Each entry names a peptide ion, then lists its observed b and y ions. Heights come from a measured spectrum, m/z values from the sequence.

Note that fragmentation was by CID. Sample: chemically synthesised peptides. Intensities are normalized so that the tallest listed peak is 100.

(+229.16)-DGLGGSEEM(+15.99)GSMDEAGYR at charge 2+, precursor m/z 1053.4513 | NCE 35
338.182 2 y(2)
345.197 32 b(1)
395.204 2 y(3)
402.219 6 b(2)
466.241 29 y(4)
515.303 15 b(3)
572.324 11 b(4)
595.283 100 y(5)
629.346 9 b(5)
710.310 7 y(6)
716.378 11 b(6)
767.793 2 y(14)^2
796.304 1 y(15)^2
841.351 5 y(7)
845.420 27 b(7)
852.846 2 y(16)^2
881.356 1 y(17)^2
928.383 5 y(8)
974.463 44 b(8)
985.404 19 y(9)
1121.498 5 b(9)
1132.440 16 y(10)
1178.520 4 b(10)
1261.482 14 y(11)
1265.552 3 b(11)
1390.525 2 y(12)
1396.592 7 b(12)
1477.557 4 y(13)
1511.619 47 b(13)
1534.578 4 y(14)
1591.600 11 y(15)
1640.662 10 b(14)
1704.684 4 y(16)
1711.699 3 b(15)
1761.705 29 y(17)
1768.720 1 b(16)
1931.784 5 b(17)

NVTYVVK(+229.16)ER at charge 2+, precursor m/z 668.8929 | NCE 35
214.119 11 b(2)
304.162 7 y(2)
315.166 9 b(3)
380.748 5 y(4)^2
430.282 11 y(5)^2
478.230 6 b(4)
511.813 26 y(6)^2
517.316 3 b(7)^2
562.337 100 y(7)^2
577.298 13 b(5)
581.837 10 b(8)^2
611.871 27 y(8)^2
661.419 24 y(3)
676.366 3 b(6)
760.488 53 y(4)
859.556 46 y(5)
1022.620 48 y(6)
1033.624 13 b(7)
1123.667 67 y(7)
1162.667 63 b(8)

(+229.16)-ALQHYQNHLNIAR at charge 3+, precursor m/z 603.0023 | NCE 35
175.119 5 y(1)
246.156 4 y(2)
301.207 9 b(1)
340.208 47 b(4)^2
359.240 9 y(3)
362.217 9 y(6)^2
414.291 11 b(2)
419.238 4 y(7)^2
421.740 23 b(5)^2
473.283 100 y(4)
483.267 19 y(8)^2
485.769 33 b(6)^2
542.350 79 b(3)
564.799 74 y(9)^2
586.367 53 y(5)
611.320 21 b(8)^2
633.329 11 y(10)^2
667.862 67 b(9)^2
679.409 51 b(4)
697.358 4 y(11)^2
723.426 28 y(6)
724.883 26 b(10)^2
753.900 4 y(12)^2
781.425 18 b(11)^2
816.944 33 b(12)^2
837.469 33 y(7)
842.472 14 b(5)
965.528 26 y(8)
970.531 5 b(6)
1084.574 5 b(7)
1128.591 5 y(9)

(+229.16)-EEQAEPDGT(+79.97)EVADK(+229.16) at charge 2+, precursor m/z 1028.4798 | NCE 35
359.213 9 b(1)
376.276 34 y(1)
488.255 12 b(2)
491.303 4 y(2)
562.340 11 y(3)
572.260 2 y(8)^2
616.314 18 b(3)
661.408 9 y(4)
687.351 27 b(4)
784.856 1 y(12)^2
790.451 23 y(5)
816.394 100 b(5)
849.377 1 y(13)^2
913.446 4 b(6)
971.465 66 y(6)
1028.486 2 y(7)
1085.495 3 b(8)
1143.513 13 y(8)
1240.566 32 y(9)
1395.551 2 b(10)
1440.646 3 y(11)
1494.620 5 b(11)
1565.657 5 b(12)
1680.684 17 b(13)